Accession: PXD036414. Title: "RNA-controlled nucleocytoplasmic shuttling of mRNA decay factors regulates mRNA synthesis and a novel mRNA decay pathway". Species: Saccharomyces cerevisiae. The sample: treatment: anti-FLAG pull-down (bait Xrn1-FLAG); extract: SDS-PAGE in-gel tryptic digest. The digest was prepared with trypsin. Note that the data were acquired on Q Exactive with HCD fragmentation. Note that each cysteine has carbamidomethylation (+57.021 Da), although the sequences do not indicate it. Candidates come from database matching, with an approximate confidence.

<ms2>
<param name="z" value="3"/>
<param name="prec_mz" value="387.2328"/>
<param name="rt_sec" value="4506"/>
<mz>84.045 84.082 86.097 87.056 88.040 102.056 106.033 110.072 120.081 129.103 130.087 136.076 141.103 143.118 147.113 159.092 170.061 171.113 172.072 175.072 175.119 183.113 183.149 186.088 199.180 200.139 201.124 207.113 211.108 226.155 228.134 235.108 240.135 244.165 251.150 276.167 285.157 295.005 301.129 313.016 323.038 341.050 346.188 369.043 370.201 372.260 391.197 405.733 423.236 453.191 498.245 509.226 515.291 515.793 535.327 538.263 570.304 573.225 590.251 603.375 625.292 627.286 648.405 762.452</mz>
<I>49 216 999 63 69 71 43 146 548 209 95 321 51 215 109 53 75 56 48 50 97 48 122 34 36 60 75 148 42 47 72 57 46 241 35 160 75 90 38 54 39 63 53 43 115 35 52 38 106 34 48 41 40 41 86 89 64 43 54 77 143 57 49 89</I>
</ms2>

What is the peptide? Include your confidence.
LNGLNLYKPK
Assignment confidence: 99%

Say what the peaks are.
84.082,imm K-17
86.097,imm L/I
87.056,imm N
129.103,y1-18
130.087,y1-17
136.076,imm Y
147.113,y1
200.139,a2
211.108,b2-17
226.155,y2-18
228.134,b2
244.165,y2
285.157,b3
372.260,y3
391.197,NLY internal
515.291,y9-17^2
515.793,y9-17^2+i
535.327,y4
648.405,y5
762.452,y6

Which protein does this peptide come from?
ATP-dependent RNA helicase DBP6 (DBP6, P53734), residues 390 to 399.

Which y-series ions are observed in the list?
y1, y2, y3, y4, y5 and y6.

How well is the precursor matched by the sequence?
Using the theoretical m/z of 387.2326, one obtains an error of +0.4 ppm.

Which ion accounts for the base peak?
The m/z 86.097 peak is imm L/I, meaning the immonium ion of leucine or isoleucine.